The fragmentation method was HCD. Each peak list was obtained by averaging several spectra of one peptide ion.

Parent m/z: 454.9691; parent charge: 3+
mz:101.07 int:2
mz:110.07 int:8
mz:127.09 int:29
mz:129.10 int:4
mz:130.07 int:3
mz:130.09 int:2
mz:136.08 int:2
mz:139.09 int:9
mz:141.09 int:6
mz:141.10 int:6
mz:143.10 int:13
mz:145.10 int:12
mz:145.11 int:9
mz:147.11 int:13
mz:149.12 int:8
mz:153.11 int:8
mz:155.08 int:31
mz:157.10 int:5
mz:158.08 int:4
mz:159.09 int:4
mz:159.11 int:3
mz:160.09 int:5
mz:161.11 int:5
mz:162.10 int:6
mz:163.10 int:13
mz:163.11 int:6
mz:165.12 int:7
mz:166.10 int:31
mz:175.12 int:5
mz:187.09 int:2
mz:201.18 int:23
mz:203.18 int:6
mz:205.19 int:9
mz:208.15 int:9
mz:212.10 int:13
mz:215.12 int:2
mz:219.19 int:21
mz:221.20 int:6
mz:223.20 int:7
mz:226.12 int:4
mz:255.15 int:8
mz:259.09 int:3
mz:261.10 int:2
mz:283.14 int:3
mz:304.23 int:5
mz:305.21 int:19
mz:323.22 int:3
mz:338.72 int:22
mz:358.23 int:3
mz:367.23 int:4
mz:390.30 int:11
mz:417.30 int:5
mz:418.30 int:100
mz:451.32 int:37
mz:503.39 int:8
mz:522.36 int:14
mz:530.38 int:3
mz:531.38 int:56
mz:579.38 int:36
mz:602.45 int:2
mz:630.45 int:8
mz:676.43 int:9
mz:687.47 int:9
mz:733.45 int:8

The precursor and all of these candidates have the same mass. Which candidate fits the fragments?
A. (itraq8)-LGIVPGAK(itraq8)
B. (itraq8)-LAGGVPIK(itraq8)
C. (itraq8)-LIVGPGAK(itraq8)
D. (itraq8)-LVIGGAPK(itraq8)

Result: C, (itraq8)-LIVGPGAK(itraq8). A count of matched b and y ions gives 7 for A, 2 for B, 11 for C and 8 for D.

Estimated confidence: 99%
Interpreted peaks:
internal GP-CO	127.09
internal VG-CO	129.10
internal GP	155.08
internal VG	157.10
internal GPG	212.10
internal PGA	226.12
internal GPGA	283.14
whole tag	305.21
y4++	338.72
y5++	367.23
a1	390.30
b1	418.30
y1	451.32
a2	503.39
y2	522.36
b2	531.38
y3	579.38
a3	602.45
b3	630.45
y4	676.43
b4	687.47
y5	733.45